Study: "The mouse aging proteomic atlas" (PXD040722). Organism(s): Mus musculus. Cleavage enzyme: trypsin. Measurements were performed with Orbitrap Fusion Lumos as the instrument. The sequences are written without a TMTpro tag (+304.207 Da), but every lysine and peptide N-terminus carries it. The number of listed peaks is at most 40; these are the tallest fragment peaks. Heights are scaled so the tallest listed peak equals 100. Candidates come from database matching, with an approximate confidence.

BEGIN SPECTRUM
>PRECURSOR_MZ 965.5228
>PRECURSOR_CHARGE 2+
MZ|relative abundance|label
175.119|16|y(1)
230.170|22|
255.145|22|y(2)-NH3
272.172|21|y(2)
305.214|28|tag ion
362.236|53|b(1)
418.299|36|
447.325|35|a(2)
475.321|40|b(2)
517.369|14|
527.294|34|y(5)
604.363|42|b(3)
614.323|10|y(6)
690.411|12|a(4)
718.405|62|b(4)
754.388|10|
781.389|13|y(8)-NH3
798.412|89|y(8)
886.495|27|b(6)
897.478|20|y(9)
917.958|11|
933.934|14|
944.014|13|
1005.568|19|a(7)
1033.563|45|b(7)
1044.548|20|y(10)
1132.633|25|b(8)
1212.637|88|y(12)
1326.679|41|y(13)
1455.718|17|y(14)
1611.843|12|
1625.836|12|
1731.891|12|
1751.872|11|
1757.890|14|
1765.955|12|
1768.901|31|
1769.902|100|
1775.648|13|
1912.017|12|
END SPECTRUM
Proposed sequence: GIENPAFVPSSPGTPR (near certain, 99%)
Chemical formula: C80[13C]7H137N21[15N]2O26 | Matched intensity: 69% | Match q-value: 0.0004 | From protein: Solute carrier organic anion transporter family member 4C1 (Slco4c1, Q8BGD4) | Protein positions: 6-21 | Taxon: Mus musculus | Observed mass: 1929.031 Da | Residues the ladder does not order: P5-A6, P9-S10, P12-T14